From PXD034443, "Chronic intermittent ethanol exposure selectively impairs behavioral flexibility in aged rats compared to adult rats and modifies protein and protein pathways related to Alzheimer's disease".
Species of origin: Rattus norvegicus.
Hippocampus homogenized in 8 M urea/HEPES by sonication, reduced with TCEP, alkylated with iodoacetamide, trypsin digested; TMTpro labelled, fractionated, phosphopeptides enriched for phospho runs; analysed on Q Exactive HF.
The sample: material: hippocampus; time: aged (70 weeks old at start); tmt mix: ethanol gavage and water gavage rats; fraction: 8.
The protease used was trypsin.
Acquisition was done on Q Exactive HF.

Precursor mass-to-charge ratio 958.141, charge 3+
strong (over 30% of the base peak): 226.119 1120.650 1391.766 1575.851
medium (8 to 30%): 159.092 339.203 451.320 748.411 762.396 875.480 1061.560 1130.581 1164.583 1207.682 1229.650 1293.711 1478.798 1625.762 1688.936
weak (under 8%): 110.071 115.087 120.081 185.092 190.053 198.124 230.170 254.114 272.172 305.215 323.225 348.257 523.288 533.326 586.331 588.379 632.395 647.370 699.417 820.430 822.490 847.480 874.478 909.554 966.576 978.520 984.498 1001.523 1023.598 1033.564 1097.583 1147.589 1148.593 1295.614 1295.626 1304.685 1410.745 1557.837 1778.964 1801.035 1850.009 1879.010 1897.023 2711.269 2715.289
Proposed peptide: (+304.21)-ENVDLWSVGC(+57.02)IMGEMVC(+57.02)HK(+304.21) (0.98)
PTMs: a TMTpro tag on the N-terminus, carbamidomethylation on C10, carbamidomethylation on C17 and a TMTpro tag on K19; Molecular formula: C111[13C]14H200N28[15N]4O36S4; Calculated monoisotopic mass: 2871.4037 Da; Matched intensity: 26%; Backbone bonds with an ion: 14 of 18; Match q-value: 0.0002; Organism: Rattus norvegicus; Neutral mass: 2871.401 Da
Ions assigned: imm H at 110.071 | imm W at 159.092 | tag ion at 305.215 | y(1) at 451.320 | y(2) at 588.379 | b(3) at 647.370 | y(3) at 748.411 | b(4) at 762.396 | y(4) at 847.480 | b(5) at 875.480 | y(5) at 978.520 | a(6) at 1033.564 | b(6) at 1061.560 | b(7)-H2O at 1130.581 | b(7) at 1148.593 | y(7) at 1164.583 | b(8)-H2O at 1229.650 | y(8) at 1295.626 | b(9) at 1304.685 | y(11) at 1625.762